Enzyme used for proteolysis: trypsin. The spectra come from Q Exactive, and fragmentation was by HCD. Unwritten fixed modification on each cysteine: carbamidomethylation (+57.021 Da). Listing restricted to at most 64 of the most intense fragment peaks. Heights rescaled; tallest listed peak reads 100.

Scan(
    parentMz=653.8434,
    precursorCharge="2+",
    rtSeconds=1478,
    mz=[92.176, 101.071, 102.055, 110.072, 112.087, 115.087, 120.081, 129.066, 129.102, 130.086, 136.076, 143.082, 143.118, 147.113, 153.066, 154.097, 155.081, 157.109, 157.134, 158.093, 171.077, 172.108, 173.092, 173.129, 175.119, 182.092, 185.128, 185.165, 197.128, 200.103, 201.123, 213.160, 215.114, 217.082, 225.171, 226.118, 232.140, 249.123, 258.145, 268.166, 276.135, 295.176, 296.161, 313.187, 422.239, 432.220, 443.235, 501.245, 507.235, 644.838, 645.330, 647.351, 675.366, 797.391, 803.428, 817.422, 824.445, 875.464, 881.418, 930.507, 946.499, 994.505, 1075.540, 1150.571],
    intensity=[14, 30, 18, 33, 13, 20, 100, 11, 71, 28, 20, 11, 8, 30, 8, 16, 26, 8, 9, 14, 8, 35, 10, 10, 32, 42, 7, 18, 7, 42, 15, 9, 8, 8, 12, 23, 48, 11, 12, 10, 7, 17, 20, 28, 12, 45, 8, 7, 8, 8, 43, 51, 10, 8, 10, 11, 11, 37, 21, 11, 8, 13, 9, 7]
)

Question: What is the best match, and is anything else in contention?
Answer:
1) RLETFLDAEGR	0.95

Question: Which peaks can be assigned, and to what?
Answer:
  120.081 imm(F)
  647.351 b5
  232.140 y2
  432.220 y4
  645.330 p-NH3++
  875.464 b7
  175.119 y1
  102.055 imm(E)
  158.093 y1-NH3
  112.087 imm(R-NH3)
  1075.540 b9
  644.838 p-H2O++
  946.499 b8
  215.114 y2-NH3
  157.109 y1-H2O
  1150.571 y10
Probably co-isolated: QAILSM[Oxidation]PQFQK, 2+, precursor 653.85. Ions: y1 147.113, b2 200.103, b3 313.187, y3 422.239, y7 881.418, y8 994.505